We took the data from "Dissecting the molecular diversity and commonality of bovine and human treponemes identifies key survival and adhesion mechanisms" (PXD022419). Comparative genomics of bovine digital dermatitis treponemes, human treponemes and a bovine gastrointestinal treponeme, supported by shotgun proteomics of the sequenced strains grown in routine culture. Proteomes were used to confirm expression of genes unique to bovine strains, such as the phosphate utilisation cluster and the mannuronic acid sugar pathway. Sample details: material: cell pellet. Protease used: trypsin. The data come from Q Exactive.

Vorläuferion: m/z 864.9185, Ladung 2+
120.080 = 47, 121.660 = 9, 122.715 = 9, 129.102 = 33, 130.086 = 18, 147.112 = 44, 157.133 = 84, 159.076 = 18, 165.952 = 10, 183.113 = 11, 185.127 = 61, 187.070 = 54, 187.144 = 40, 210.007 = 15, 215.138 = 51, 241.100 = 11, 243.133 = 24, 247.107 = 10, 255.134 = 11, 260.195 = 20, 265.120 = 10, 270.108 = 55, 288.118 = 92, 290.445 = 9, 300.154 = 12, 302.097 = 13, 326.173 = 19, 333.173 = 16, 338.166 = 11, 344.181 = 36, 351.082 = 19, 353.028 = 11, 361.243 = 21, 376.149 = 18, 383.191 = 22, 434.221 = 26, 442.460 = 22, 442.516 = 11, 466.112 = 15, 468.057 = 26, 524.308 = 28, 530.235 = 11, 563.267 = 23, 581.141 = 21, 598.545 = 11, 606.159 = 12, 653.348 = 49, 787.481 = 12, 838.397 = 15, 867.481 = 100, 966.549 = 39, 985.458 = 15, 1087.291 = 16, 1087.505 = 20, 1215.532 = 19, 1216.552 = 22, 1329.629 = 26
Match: GETLLETFFQETGEK
Confidence: very strong
Alternative assignments: none
Modified residues: none
Calculated monoisotopic mass: 1727.8254 Da
Mass error: -1.7 ppm
Cleavages seen: 9 of 14
Identified fragments: imm. F at 120.080; y1-18 at 129.102; y1-17 at 130.086; y1 at 147.112; a2 at 159.076; b2 at 187.070; b3-18 at 270.108; b3 at 288.118; int ETL-18 at 326.173; y3 at 333.173; int ETL at 344.181; b4-18 at 383.191; y4 at 434.221; y5 at 563.267; y7 at 838.397; y8 at 985.458; y10 at 1215.532